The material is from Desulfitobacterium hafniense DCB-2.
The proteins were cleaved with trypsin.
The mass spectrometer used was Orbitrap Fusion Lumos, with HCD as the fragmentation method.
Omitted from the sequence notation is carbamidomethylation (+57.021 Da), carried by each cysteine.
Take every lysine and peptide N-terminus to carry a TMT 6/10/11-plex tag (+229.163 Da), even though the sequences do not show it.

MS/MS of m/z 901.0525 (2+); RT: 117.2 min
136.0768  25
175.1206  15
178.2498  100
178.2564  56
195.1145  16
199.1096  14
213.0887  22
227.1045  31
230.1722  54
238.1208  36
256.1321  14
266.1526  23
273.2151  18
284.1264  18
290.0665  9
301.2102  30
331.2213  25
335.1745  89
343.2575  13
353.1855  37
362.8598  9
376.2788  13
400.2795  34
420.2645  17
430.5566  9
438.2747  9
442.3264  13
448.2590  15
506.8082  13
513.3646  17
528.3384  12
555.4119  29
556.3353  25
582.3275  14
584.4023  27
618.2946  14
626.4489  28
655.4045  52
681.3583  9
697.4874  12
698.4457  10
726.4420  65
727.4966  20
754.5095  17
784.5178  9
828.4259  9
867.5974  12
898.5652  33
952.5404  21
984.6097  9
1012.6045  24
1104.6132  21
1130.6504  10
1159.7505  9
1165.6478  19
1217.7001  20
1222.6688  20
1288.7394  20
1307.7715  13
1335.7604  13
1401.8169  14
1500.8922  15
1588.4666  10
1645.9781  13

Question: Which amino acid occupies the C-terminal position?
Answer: R (arginine).

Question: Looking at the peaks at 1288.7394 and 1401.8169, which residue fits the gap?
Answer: The difference is 113.0775, which corresponds to leucine or isoleucine (L/I), residue mass 113.0841.

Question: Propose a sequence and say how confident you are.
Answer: AVIAIGLVSIPEYAR
Confidence in the match: very high

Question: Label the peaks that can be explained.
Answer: 175.1206 (y1), 1104.6132 (y10), 1217.7001 (y11), 1288.7394 (y12), 1401.8169 (y13), 1500.8922 (y14), 301.2102 (b1), 400.2795 (b2), 513.3646 (b3), 584.4023 (b4), 697.4874 (b5), 754.5095 (b6), 867.5974 (b7), 618.2946 (y5-17), 273.2151 (a1), 136.0768 (imm Y), 230.1722 (intact tag)